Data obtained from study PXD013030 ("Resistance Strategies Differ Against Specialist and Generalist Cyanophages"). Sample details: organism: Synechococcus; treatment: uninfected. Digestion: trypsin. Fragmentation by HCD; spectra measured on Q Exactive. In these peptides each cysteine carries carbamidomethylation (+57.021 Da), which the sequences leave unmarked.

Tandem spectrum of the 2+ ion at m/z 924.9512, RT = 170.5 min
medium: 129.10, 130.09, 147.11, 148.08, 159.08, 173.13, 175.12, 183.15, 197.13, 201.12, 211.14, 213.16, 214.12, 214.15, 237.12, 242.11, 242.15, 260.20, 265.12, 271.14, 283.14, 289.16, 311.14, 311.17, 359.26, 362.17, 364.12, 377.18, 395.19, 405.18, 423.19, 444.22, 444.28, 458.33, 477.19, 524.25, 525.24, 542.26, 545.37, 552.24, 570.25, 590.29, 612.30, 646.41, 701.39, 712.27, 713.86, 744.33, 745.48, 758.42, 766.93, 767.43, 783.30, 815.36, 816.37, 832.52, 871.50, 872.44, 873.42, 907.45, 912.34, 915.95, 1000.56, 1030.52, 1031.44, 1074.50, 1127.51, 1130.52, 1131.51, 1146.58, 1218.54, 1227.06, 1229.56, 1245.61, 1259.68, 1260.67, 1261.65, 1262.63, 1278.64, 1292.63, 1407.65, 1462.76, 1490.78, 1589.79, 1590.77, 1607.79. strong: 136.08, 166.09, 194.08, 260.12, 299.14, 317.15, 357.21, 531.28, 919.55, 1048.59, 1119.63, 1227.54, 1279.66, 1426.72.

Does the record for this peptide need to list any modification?
The answer is no.

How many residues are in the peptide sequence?
17 residues long.

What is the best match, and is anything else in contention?
TGTYFCAESSVTSVVLK
P(correct): 90%

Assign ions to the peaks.
129.10 = y1-18, 130.09 = y1-17, 136.08 = imm(Y), 147.11 = y1, 159.08 = b2, 173.13 = internal VT-28, 201.12 = internal VT, 213.16 = internal VL, 237.12 = internal TY-28, 242.11 = b3-18, 260.12 = b3, 260.20 = y2, 265.12 = internal TY, 283.14 = internal YF-28, 311.14 = internal YF, 359.26 = y3, 395.19 = a4, 405.18 = b4-18, 423.19 = b4, 458.33 = y4, 542.26 = a5, 545.37 = y5, 552.24 = b5-18, 570.25 = b5, 646.41 = y6, 712.27 = b6-18, 713.86 = y13^2+, 745.48 = y7, 783.30 = b7-18, 832.52 = y8, 915.95 = precursor-18^2+, 919.55 = y9, 1048.59 = y10, 1119.63 = y11, 1261.65 = y12-18, 1262.63 = y12-17, 1279.66 = y12, 1426.72 = y13, 1589.79 = y14